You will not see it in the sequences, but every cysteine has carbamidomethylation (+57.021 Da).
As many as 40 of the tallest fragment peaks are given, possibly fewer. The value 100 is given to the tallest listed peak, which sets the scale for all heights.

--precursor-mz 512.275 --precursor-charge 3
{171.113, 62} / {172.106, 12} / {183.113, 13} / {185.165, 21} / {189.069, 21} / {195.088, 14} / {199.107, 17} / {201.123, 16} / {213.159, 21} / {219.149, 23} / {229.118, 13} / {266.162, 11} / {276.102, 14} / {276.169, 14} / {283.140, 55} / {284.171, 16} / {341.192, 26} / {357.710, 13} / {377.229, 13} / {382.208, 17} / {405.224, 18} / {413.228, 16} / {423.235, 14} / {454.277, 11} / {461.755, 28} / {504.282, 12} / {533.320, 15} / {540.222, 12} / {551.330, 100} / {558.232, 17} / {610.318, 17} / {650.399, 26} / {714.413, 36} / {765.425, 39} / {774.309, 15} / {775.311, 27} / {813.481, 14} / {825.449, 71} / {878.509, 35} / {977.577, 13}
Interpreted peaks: 284.171 y2 | 341.192 y3 | 454.277 y4 | 551.330 y5 | 276.169 y5++ | 650.399 y6 | 765.425 y7 | 878.509 y8 | 977.577 y9 | 189.069 b2 | 276.102 b3 | 558.232 b6 | 266.162 y2-H2O | 540.222 b6-H2O | 283.140 int PGQ | 382.208 int PGQV | 405.224 int PLGH | 610.318 int PGQVLD
Interpretation: MGSPGQVLDVPLGHK - 99%
Mods: none; Elemental formula: C67H111N19O20S; Calculated monoisotopic mass: 1533.7973 Da; Share of listed intensity explained: 49%; Backbone bonds with an ion: 10 of 14; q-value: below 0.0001; Precursor neutral mass: 1533.803 Da

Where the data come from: Species in the dataset: Alteromonas macleodii and Ruegeria pomeroyi DSS-3. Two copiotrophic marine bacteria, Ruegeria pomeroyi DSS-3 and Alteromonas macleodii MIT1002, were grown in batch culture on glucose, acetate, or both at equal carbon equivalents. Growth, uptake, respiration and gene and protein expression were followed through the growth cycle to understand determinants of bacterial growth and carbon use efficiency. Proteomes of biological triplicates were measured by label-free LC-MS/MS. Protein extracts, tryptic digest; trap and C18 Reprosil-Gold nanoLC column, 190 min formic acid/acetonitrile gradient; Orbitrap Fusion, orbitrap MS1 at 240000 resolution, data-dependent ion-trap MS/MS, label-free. Sample details: strain: DSS-3; material: cells; medium: acetate. The peptides come from proteins digested with trypsin. MS instrument: Orbitrap Fusion.